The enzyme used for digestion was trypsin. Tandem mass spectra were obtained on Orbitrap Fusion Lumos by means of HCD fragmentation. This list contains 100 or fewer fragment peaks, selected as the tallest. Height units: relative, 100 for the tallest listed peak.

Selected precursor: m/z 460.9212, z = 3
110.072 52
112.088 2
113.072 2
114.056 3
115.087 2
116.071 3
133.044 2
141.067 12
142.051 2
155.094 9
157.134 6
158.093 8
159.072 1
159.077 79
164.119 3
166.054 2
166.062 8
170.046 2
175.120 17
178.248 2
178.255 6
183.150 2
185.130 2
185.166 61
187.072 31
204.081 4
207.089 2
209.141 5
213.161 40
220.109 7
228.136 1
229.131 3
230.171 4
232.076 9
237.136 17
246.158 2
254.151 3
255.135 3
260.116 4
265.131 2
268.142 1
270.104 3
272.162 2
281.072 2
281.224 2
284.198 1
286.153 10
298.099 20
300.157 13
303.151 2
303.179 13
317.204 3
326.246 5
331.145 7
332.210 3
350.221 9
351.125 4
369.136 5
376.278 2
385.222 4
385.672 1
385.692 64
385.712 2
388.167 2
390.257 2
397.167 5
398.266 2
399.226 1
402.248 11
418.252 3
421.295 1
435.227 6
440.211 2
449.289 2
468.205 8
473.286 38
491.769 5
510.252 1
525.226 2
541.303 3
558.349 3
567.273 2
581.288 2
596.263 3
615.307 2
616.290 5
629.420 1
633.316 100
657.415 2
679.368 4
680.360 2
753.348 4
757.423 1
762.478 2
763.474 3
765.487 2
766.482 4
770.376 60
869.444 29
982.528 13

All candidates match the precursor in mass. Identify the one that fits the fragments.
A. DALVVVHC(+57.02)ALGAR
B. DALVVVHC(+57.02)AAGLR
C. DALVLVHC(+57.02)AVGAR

The answer is C, DALVLVHC(+57.02)AVGAR.

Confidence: 0.99
Marked peaks: 110.072 (H immonium), 112.088 (R-NH3 immonium), 133.044 (C(cam) immonium), 157.134 (internal-AL-CO), 158.093 (y1-NH3), 159.077 (a2), 175.120 (y1), 185.130 (internal-AL), 185.166 (internal-LV-CO), 187.072 (b2), 204.081 (internal-C(+57.02)A-CO), 209.141 (internal-VH-CO), 213.161 (internal-LV), 228.136 (internal-AVG), 229.131 (y2-NH3), 232.076 (internal-C(+57.02)A), 237.136 (internal-VH), 246.158 (y2), 270.104 (internal-HC(+57.02)-CO), 272.162 (a3), 284.198 (internal-ALV), 286.153 (y3-NH3), 298.099 (internal-HC(+57.02)), 300.157 (b3), 303.179 (y3), 326.246 (internal-LVL), 331.145 (internal-C(+57.02)AV), 350.221 (internal-LVH), 369.136 (internal-HC(+57.02)A), 385.222 (y4-NH3), 385.692 (y7^2), 388.167 (internal-C(+57.02)AVG), 397.167 (internal-VHC(+57.02)), 399.226 (b4), 402.248 (y4), 435.227 (y8^2), 449.289 (internal-VLVH), 468.205 (internal-VHC(+57.02)A), 473.286 (y5), 491.769 (y9^2), 510.252 (internal-LVHC(+57.02)), 541.303 (y10^2), 616.290 (y6-NH3), 633.316 (y6), 753.348 (y7-NH3), 770.376 (y7), 869.444 (y8), 982.528 (y9)